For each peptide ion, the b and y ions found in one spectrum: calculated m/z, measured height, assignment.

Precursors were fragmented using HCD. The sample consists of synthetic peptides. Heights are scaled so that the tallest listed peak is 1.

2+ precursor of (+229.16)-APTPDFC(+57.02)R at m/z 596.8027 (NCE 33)
- [175.119, 0.240] "y1"
- [301.207, 0.840] "b1"
- [335.150, 0.030] "y2"
- [347.652, 0.020] "y5++"
- [398.260, 0.020] "b2"
- [446.703, 0.020] "y7++"
- [482.218, 1.000] "y3"
- [499.308, 0.210] "b3"
- [694.298, 0.100] "y5"
- [711.387, 0.810] "b5"
- [795.345, 0.020] "y6"
- [858.456, 0.140] "b6"
- [892.398, 0.870] "y7"
- [1018.487, 0.100] "b7"

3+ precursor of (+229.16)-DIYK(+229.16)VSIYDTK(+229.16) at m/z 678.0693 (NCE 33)
- [345.197, 0.390] "b1"
- [376.276, 0.190] "y1"
- [458.281, 0.160] "b2"
- [477.323, 1.000] "y2"
- [489.805, 0.300] "b4++"
- [539.339, 0.440] "b5++"
- [582.855, 0.680] "b6++"
- [592.350, 0.290] "y3"
- [621.345, 0.100] "b3"
- [639.397, 0.420] "b7++"
- [706.432, 0.080] "y8++"
- [720.929, 0.190] "b8++"
- [755.414, 0.470] "y4"
- [778.442, 0.680] "b9++"
- [787.963, 0.120] "y9++"
- [828.966, 0.070] "b10++"
- [844.505, 0.110] "y10++"
- [868.498, 0.150] "y5"
- [955.530, 0.230] "y6"
- [1054.598, 0.090] "y7"

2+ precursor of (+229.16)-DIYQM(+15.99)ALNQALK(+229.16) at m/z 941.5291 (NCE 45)
- [345.197, 1.000] "b1"
- [376.276, 0.330] "y1"
- [458.281, 0.380] "b2"
- [489.360, 0.160] "y2"
- [560.397, 0.120] "y3"
- [621.345, 0.280] "b3"
- [688.456, 0.040] "y4"
- [749.403, 0.250] "b4"
- [802.498, 0.060] "y5"
- [896.439, 0.020] "b5"
- [915.582, 0.030] "y6"
- [986.620, 0.020] "y7"

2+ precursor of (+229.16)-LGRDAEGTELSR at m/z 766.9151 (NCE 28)
- [175.119, 0.750] "y1"
- [262.151, 0.170] "y2"
- [375.235, 0.710] "y3"
- [556.377, 0.330] "b3"
- [579.801, 0.210] "b9++"
- [636.343, 0.170] "b10++"
- [662.347, 0.880] "y6"
- [671.404, 1.000] "b4"
- [679.859, 0.250] "b11++"
- [862.427, 0.870] "y8"
- [871.484, 0.710] "b6"
- [977.453, 0.320] "y9"
- [1158.595, 0.410] "b9"
- [1358.711, 0.210] "b11"

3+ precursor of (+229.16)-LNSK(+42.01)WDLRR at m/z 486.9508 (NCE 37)
- [166.114, 0.020] "y2++"
- [175.119, 0.490] "y1"
- [222.656, 1.000] "y3++"
- [280.169, 0.030] "y4++"
- [343.254, 0.150] "b1"
- [373.209, 0.020] "y5++"
- [444.304, 0.090] "y3"
- [457.297, 0.170] "b2"
- [501.778, 0.040] "y7++"
- [544.329, 0.210] "b3"
- [558.799, 0.050] "y8++"
- [642.867, 0.090] "b8++"
- [714.435, 0.210] "b4"
- [1015.541, 0.160] "b6"

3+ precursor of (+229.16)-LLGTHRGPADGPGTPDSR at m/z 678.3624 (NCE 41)
- [175.119, 0.170] "y1"
- [262.151, 1.000] "y2"
- [343.254, 0.140] "b1"
- [454.287, 0.050] "b6++"
- [456.338, 0.030] "b2"
- [474.231, 0.050] "y4"
- [513.360, 0.050] "b3"
- [566.843, 0.040] "b9++"
- [614.407, 0.080] "b4"
- [624.357, 0.370] "b10++"
- [652.867, 0.030] "b11++"
- [729.353, 0.040] "y7"
- [729.904, 0.040] "b13++"
- [780.428, 0.030] "b14++"
- [786.374, 0.320] "y8"
- [886.468, 0.110] "b16++"
- [1069.491, 0.030] "y11"
- [1126.512, 0.040] "y12"

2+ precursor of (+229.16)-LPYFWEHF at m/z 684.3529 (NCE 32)
- [166.086, 0.080] "y1"
- [303.145, 0.460] "y2"
- [343.254, 0.600] "b1"
- [432.188, 0.060] "y3"
- [601.813, 0.190] "b7++"
- [603.370, 0.150] "b3"
- [618.267, 0.070] "y4"
- [750.439, 0.470] "b4"
- [936.518, 0.420] "b5"
- [1025.452, 0.110] "y7"
- [1065.561, 1.000] "b6"

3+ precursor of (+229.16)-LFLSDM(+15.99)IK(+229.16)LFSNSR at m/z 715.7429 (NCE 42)
- [175.119, 0.440] "y1"
- [262.151, 0.120] "y2"
- [343.254, 1.000] "b1"
- [376.194, 0.110] "y3"
- [463.226, 0.180] "y4"
- [490.323, 0.650] "b2"
- [540.822, 0.090] "y7++"
- [597.364, 0.110] "y8++"
- [603.407, 0.270] "b3"
- [610.294, 0.170] "y5"
- [670.882, 0.040] "y9++"
- [690.439, 0.150] "b4"
- [711.925, 0.050] "b8++"
- [723.378, 0.180] "y6"
- [768.467, 0.010] "b9++"
- [805.466, 0.510] "b5"
- [952.501, 0.020] "b6"
- [1080.636, 0.050] "y7"

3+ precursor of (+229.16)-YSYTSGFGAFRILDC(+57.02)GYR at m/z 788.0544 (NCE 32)
- [175.119, 0.290] "y1"
- [338.182, 0.020] "y2"
- [393.234, 0.140] "b1"
- [395.204, 0.030] "y3"
- [480.266, 0.080] "b2"
- [526.769, 0.010] "y8++"
- [555.234, 1.000] "y4"
- [643.329, 0.060] "b3"
- [664.332, 0.010] "y11++"
- [670.261, 0.070] "y5"
- [733.867, 0.100] "b11++"
- [744.377, 0.070] "b4"
- [809.893, 0.020] "y14++"
- [831.409, 0.050] "b5"
- [846.951, 0.050] "b13++"
- [888.430, 0.150] "b6"
- [896.429, 0.130] "y7"
- [904.464, 0.840] "b14++"
- [941.949, 0.040] "y16++"
- [984.480, 0.040] "b15++"
- [985.465, 0.160] "y17++"
- [1012.991, 0.090] "b16++"
- [1035.499, 0.110] "b7"
- [1092.520, 0.050] "b8"
- [1094.522, 0.090] "b17++"
- [1163.557, 0.070] "b9"
- [1310.625, 0.060] "b10"

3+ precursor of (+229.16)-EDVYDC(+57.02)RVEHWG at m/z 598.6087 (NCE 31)
- [262.119, 0.120] "y2"
- [359.213, 0.020] "b1"
- [399.178, 0.030] "y3"
- [472.214, 0.180] "y7++"
- [474.240, 0.100] "b2"
- [573.308, 0.070] "b3"
- [584.269, 0.050] "b7++"
- [633.803, 0.030] "b8++"
- [660.793, 0.020] "y10++"
- [698.324, 0.490] "b9++"
- [736.371, 0.030] "b4"
- [766.854, 1.000] "b10++"
- [851.398, 0.380] "b5"
- [943.420, 0.010] "y7"
- [1058.447, 0.010] "y8"
- [1395.641, 0.010] "b9"

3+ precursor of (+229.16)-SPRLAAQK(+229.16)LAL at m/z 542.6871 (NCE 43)
- [132.102, 0.260] "y1"
- [203.139, 0.270] "y2"
- [285.682, 0.760] "b3++"
- [317.202, 1.000] "b1"
- [342.224, 0.080] "b4++"
- [377.742, 0.100] "b5++"
- [401.273, 0.010] "y5++"
- [477.290, 0.260] "b7++"
- [570.356, 0.090] "b3"
- [655.430, 0.250] "y10++"
- [655.919, 0.210] "b8++"
- [673.481, 0.180] "y4"
- [683.440, 0.020] "b4"
- [712.461, 0.050] "b9++"
- [754.477, 0.040] "b5"
- [801.540, 0.110] "y5"
- [825.514, 0.060] "b6"
- [872.577, 0.120] "y6"
- [943.614, 0.090] "y7"
- [953.573, 0.200] "b7"
- [1056.698, 0.060] "y8"
- [1310.831, 0.050] "b8"